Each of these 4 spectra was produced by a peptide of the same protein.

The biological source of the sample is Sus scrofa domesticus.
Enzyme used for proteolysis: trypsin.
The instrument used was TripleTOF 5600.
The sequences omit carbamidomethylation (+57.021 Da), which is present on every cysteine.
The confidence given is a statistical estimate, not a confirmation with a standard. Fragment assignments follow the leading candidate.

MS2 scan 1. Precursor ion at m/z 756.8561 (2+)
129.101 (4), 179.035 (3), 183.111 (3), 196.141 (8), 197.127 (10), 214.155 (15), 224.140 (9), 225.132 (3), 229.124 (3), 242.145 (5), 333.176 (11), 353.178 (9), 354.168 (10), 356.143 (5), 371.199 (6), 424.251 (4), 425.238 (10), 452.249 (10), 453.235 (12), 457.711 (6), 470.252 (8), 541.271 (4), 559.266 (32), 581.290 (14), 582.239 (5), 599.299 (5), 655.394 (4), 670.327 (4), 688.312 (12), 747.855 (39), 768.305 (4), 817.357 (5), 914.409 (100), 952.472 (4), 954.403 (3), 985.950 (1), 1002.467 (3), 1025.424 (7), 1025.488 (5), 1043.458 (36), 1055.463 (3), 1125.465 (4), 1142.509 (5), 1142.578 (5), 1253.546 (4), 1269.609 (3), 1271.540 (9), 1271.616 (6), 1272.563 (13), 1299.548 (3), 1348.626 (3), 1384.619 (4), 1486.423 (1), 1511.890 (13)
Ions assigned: 129.101 y1-H2O | 214.155 a2 | 224.140 b2-H2O | 242.145 b2 | 333.176 y3 | 353.178 b3-H2O | 354.168 b3-NH3 | 356.143 internal EPE | 371.199 b3 | 452.249 b4-H2O | 453.235 b4-NH3 | 457.711 y8^2 | 470.252 b4 | 541.271 y5-H2O | 559.266 y5 | 581.290 b5-H2O | 582.239 internal PEEPE | 599.299 b5 | 688.312 y6 | 747.855 precursor-H2O^2 | 817.357 y7 | 914.409 y8 | 1025.424 y9-H2O | 1043.458 y9 | 1142.509 y10 | 1253.546 y11-H2O | 1271.540 y11
Peptide: QLEVEPEEPEGEK
Assignment confidence: very high

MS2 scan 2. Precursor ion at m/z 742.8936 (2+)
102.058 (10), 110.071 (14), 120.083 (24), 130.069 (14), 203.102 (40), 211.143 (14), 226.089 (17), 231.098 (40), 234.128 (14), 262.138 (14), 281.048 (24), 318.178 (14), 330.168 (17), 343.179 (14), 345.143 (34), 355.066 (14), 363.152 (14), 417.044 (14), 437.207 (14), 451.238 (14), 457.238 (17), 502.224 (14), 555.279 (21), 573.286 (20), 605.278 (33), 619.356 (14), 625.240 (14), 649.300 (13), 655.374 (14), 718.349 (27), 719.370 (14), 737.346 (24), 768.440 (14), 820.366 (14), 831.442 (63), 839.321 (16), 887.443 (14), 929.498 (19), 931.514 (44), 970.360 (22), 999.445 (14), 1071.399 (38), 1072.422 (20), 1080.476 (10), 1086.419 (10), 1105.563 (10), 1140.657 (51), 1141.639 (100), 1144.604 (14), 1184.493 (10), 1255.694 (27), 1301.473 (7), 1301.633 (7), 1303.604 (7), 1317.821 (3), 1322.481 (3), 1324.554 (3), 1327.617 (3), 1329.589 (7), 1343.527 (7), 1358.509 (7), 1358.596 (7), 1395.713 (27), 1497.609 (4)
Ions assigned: 203.102 a2 | 231.098 b2 | 262.138 y2 | 345.143 b3 | 555.279 b5 | 605.278 y5 | 718.349 y6 | 831.442 y7 | 1140.657 y10
Peptide: TENPLVLIDEVDK
Assignment confidence: very high

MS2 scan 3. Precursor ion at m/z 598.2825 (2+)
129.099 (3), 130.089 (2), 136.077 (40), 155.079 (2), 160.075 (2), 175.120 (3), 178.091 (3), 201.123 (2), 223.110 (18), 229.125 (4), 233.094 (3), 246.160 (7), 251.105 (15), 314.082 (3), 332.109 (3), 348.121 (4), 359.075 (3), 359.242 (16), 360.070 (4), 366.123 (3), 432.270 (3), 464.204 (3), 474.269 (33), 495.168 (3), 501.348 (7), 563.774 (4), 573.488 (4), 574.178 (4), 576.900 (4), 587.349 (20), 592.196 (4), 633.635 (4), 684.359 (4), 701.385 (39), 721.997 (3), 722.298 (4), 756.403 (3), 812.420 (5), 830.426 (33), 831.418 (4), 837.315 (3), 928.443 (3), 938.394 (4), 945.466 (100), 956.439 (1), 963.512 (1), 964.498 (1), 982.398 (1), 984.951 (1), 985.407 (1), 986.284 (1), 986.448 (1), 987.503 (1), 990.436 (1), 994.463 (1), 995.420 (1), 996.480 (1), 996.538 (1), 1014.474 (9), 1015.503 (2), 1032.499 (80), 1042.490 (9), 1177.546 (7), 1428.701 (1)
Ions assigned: 136.077 imm. Y | 175.120 y1 | 223.110 a2 | 229.125 y2-NH3 | 233.094 b2-H2O | 246.160 y2 | 251.105 b2 | 332.109 internal SDE | 348.121 b3-H2O | 359.242 y3 | 366.123 b3 | 474.269 y4 | 495.168 b4 | 587.349 y5 | 592.196 b5-NH3 | 684.359 y6-NH3 | 701.385 y6 | 722.298 b6 | 812.420 y7-H2O | 830.426 y7 | 837.315 b7 | 928.443 y8-NH3 | 945.466 y8 | 1014.474 y9-H2O | 1032.499 y9
Peptide: YSDENLDLAR
Assignment confidence: very high

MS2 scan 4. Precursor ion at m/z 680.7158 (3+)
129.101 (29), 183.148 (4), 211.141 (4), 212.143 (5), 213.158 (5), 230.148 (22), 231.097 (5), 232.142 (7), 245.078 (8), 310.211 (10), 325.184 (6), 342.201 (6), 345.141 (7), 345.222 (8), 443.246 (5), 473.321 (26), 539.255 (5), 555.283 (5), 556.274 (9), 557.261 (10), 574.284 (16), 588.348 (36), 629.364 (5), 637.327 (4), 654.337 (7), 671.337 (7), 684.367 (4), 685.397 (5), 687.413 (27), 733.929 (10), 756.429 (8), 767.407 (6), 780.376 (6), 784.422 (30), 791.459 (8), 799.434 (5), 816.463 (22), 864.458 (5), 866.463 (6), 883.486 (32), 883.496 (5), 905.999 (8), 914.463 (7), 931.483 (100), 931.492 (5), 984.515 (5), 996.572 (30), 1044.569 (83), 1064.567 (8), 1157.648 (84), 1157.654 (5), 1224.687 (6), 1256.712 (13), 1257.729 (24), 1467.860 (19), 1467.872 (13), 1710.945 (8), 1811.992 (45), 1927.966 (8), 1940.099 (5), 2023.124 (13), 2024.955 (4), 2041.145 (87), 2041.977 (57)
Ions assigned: 212.143 b2-H2O | 213.158 internal LV | 230.148 b2 | 231.097 internal TE | 232.142 y2 | 245.078 internal DE | 310.211 internal PLV | 325.184 internal NPL | 342.201 internal LID | 345.141 internal TEN | 345.222 y3 | 473.321 y4 | 556.274 b5-H2O | 557.261 b5-NH3 | 574.284 b5 | 588.348 y5 | 671.337 b6 | 685.397 y12^2 | 687.413 y6 | 733.929 y13^2 | 756.429 a7 | 767.407 b7-NH3 | 784.422 b7 | 799.434 y7-NH3 | 816.463 y7 | 866.463 b8-NH3 | 883.486 b8 | 905.999 y16^2 | 914.463 y8-NH3 | 931.483 y8 | 996.572 b9 | 1044.569 y9 | 1157.654 y10 | 1224.687 b11 | 1256.712 y11
Peptide: TKTENPLVLIDEVDKIGR
Assignment confidence: very high

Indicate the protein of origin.
Lon protease homolog, mitochondrial (LONP1, A0A8D1J7Z7).

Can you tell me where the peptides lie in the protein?
QLEVEPEEPEGEK (220-232), YSDENLDLAR (473-482), TKTENPLVLIDEVDKIGR (580-597), TENPLVLIDEVDK (582-594).

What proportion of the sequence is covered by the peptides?
41 of 987 residues, which is 4%.